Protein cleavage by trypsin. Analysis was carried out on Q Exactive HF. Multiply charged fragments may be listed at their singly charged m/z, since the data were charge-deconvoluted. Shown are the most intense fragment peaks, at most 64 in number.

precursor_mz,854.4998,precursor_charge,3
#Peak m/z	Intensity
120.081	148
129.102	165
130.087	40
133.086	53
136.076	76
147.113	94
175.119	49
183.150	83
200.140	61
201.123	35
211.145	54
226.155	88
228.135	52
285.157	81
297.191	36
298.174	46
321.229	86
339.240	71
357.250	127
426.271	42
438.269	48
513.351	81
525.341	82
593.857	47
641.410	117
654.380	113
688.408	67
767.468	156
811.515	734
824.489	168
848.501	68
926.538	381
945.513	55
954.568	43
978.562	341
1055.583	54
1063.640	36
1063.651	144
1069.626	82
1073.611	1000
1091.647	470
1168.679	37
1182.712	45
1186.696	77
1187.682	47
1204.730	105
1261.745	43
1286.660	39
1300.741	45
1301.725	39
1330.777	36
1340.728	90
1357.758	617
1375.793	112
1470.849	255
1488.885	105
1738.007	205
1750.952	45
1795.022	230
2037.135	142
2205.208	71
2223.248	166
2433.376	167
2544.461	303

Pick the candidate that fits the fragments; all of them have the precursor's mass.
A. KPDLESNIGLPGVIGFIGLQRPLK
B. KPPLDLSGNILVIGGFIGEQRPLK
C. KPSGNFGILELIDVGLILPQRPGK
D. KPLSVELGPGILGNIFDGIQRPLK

Choice D, KPLSVELGPGILGNIFDGIQRPLK.

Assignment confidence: confident, 99%
Ions assigned: {"1073.611": "y9", "811.515": "y7", "1357.758": "y12", "1091.647": "b11", "926.538": "y8", "978.562": "b10", "1470.849": "y13", "1795.022": "y17", "1738.007": "y16", "824.489": "b8", "2433.376": "y23", "2223.248": "y21", "129.102": "y1-H2O", "767.468": "b7", "120.081": "immonium F", "1063.651": "a11", "2037.135": "y19", "357.250": "y3", "641.410": "y5", "654.380": "b6", "1375.793": "b14", "1204.730": "b12", "1488.885": "b15", "147.113": "y1", "1340.728": "y12-NH3", "226.155": "b2", "321.229": "b3-H2O", "183.150": "int. PL-CO", "525.341": "b5", "285.157": "int. LGN", "513.351": "y4", "1186.696": "y10", "339.240": "b3", "848.501": "precursor-H2O+++", "688.408": "b14++", "200.140": "int. NI-CO", "211.145": "int. PL", "228.135": "int. NI", "438.269": "int. PGILG", "593.857": "y10++", "298.174": "int. PLS", "1300.741": "y11", "954.568": "y18++", "1261.745": "b13", "426.271": "b4", "130.087": "y1-NH3", "1168.679": "y22++", "201.123": "int. LS"}